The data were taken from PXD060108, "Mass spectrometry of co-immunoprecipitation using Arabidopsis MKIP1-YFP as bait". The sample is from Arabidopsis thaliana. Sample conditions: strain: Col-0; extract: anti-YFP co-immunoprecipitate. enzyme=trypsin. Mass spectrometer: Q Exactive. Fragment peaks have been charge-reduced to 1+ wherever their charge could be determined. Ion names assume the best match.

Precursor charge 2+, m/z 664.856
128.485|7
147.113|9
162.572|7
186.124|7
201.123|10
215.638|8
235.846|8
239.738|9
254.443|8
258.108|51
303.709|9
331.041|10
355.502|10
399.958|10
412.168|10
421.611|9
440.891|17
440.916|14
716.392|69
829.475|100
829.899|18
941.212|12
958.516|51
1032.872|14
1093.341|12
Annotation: y1 at 147.113; b3 at 258.108; y6 at 716.392; y7 at 829.475; y8 at 958.516
Call: AADLEIDVNQLK, strong, 90%
Elemental formula: C57H97N15O21 | Cleavages seen: 5 of 11 | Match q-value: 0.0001 | Neutral mass: 1327.697 Da | Order taken from the database: A1-D3, D7-L11